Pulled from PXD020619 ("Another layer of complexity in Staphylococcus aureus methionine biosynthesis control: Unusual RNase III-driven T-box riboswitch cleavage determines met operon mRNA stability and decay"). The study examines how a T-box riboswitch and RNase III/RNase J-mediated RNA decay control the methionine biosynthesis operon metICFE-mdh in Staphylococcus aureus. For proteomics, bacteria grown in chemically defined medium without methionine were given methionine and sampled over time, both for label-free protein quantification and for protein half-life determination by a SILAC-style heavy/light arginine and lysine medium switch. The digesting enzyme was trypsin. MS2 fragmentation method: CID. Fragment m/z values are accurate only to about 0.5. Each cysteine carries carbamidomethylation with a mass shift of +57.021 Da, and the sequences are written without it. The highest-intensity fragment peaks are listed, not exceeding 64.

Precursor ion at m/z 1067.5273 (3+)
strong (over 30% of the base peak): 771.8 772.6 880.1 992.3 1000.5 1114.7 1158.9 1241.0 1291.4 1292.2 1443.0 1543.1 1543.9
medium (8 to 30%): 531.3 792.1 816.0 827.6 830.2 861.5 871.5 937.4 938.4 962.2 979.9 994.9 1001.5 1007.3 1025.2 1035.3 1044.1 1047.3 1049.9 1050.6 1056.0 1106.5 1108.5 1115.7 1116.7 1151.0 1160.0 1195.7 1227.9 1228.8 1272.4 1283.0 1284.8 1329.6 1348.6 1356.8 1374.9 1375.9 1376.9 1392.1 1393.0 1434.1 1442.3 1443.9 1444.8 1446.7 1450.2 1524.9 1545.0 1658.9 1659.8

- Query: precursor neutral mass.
  3199.560 Da [(m/z − 1.00728) × 3].

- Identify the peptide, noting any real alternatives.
  EGMTSDTYTKVDDSQPAFINDILKVEGVK - confident, 99%

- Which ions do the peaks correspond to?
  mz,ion
772.6,y7
771.8,y14++
1114.7,y10
1158.9,y21++ or b21++
1000.5,y9
1543.1,y14
1108.5,y20++
1115.7,y10 M+1
1392.1,y25++
1658.9,b15
994.9,y18++
962.2,y26+++
1195.7,b11-H2O
1442.3,y26++
1035.3,b19-H2O++ or y19-H2O++
830.2,b15++
1659.8,b15 M+1
937.4,y17++
531.3,y5
1044.1,b19++ or y19++
1348.6,y24++
1374.9,y12
1356.8,y12-H2O
1375.9,y12 M+1
1001.5,y9 M+1
1227.9,y11